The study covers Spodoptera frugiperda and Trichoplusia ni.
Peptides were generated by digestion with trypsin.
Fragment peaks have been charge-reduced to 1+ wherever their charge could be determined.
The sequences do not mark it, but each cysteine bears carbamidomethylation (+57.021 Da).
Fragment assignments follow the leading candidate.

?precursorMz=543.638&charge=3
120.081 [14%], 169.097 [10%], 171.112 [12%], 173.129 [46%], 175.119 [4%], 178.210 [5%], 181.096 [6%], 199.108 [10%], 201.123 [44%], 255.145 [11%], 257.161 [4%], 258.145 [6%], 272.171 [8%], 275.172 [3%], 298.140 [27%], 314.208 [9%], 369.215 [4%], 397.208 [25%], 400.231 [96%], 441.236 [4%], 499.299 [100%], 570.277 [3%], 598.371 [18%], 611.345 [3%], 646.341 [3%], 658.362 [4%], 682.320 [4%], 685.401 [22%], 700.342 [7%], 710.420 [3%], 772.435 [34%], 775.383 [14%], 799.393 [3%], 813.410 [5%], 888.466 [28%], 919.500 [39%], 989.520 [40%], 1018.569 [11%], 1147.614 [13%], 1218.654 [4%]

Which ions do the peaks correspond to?
175.119 = y1 +R; 272.171 = y2 +P; 400.231 = y4 +GA; 499.299 = y5 +V; 598.371 = y6 +V; 685.401 = y7 +S; 772.435 = y8 +S; 919.500 = y9 +F; 1018.569 = y10 +V; 1147.614 = y11 +E; 1218.654 = y12 +A; 658.362 = y13²⁺ +P; 201.123 = b2 +SI; 314.208 = b3 +L; 611.345 = b6 +PAE; 710.420 = b7 +V; 255.145 = y2-NH3; 173.129 = a2; 169.097 = int. PA; 298.140 = int. PAE; 397.208 = int. PAEV; 120.081 = F immonium

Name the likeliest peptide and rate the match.
SILPAEVFSSVVGAPR, confident

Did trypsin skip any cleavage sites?
Missed cleavages: none.

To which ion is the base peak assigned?
Peak at m/z 499.299, assigned y5: the last 5 residues (VGAPR), charge 1+.

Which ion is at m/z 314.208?
Ion: b3. m/z: 314.208. Corresponds to the first 3 residues (SIL), charge 1+.

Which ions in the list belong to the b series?
b2, b3, b6 and b7.